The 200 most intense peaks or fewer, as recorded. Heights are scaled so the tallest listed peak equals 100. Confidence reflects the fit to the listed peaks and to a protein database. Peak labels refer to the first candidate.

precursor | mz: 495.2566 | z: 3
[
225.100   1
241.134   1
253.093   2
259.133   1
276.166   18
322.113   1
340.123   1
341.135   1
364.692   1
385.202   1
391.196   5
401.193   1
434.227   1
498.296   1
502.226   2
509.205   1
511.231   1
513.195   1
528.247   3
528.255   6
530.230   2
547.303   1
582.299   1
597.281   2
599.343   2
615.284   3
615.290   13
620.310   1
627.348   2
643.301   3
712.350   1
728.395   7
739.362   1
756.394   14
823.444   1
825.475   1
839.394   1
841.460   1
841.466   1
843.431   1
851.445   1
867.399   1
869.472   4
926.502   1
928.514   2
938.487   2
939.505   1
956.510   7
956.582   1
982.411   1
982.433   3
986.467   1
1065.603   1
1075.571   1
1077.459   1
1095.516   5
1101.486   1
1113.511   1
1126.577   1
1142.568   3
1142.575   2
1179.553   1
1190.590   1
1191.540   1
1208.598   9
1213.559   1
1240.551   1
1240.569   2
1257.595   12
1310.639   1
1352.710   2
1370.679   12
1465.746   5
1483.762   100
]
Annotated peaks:
m/z 276.166: y2
m/z 364.692: y6^2
m/z 391.196: y3
m/z 498.296: b4
m/z 511.231: y4-17
m/z 528.255: y4
m/z 597.281: y5-18
m/z 615.284: y5
m/z 627.348: b5
m/z 728.395: a6
m/z 739.362: b6-17
m/z 756.394: b6
m/z 839.394: y7-18
m/z 869.472: b7
m/z 928.514: a8
m/z 938.487: b8-18
m/z 956.510: b8
m/z 986.467: y8
m/z 1075.571: b9-18
m/z 1142.568: y9
m/z 1190.590: b10-18
m/z 1208.598: b10
m/z 1240.569: y10-17
m/z 1257.595: y10
m/z 1370.679: y11
m/z 1483.762: parent
Candidate sequences:
* LIDREEISHDTR (prob. 99%)
Elemental formula: C61H102N20O23
Theoretical neutral mass: 1482.7427 Da
Mass error: +3.6 ppm
Observed mass: 1482.748 Da
Stretches of unproven order: T11-R12

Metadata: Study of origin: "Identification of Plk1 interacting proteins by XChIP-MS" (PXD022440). Sample: Xenopus laevis. Digestion enzyme: trypsin. Tandem mass spectra were obtained on TripleTOF 4600.